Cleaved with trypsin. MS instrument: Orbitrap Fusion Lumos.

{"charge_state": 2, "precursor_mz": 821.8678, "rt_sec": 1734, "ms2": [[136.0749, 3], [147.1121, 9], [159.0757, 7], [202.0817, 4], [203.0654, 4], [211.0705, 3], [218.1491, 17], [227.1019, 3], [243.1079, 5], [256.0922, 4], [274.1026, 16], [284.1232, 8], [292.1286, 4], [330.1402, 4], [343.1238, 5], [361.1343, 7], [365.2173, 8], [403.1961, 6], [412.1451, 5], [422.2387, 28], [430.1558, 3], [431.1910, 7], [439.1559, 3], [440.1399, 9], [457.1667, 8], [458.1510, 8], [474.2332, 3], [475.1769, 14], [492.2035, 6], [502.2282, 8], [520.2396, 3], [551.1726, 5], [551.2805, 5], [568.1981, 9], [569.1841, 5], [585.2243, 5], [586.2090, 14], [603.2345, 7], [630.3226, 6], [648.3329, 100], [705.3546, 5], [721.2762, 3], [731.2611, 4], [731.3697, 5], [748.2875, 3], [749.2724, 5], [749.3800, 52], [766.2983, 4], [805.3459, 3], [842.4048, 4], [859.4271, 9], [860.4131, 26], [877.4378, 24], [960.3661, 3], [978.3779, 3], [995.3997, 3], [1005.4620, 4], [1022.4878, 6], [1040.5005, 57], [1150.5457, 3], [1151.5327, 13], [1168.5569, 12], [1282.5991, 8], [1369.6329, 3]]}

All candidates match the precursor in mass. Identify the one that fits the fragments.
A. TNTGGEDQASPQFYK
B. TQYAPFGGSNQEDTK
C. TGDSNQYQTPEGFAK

Pick C, TGDSNQYQTPEGFAK. Matched fragment ions of the b and y series: 2 for A, 2 for B and 19 for C.

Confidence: 0.99
Interpreted peaks: immonium Y = 136.07; y1+ = 147.11; b2+ = 159.08; internal SN = 202.08; internal DS = 203.07; y2+ = 218.15; internal PE = 227.10; internal NQ = 243.11; b3-H2O+ = 256.09; b3+ = 274.10; internal PEG = 284.12; internal QY = 292.13; internal SNQ = 330.14; b4-H2O+ = 343.12; b4+ = 361.13; y3+ = 365.22; y4+ = 422.24; internal PEGF = 431.19; b5-H2O+ = 457.17; b5-NH3+ = 458.15; b5+ = 475.18; internal PEGFA = 502.23; y5+ = 551.28; b6-H2O+ = 585.22; b6-NH3+ = 586.21; b6+ = 603.23; y6-H2O+ = 630.32; y6+ = 648.33; y7-H2O+ = 731.37; b7-H2O+ = 748.29; b7-NH3+ = 749.27; y7+ = 749.38; b7+ = 766.30; y8-H2O+ = 859.43; y8-NH3+ = 860.41; y8+ = 877.44; b9-NH3+ = 978.38; b9+ = 995.40; y9-H2O+ = 1022.49; y9+ = 1040.50; y10-H2O+ = 1150.55; y10-NH3+ = 1151.53; y10+ = 1168.56; y11+ = 1282.60; y12+ = 1369.63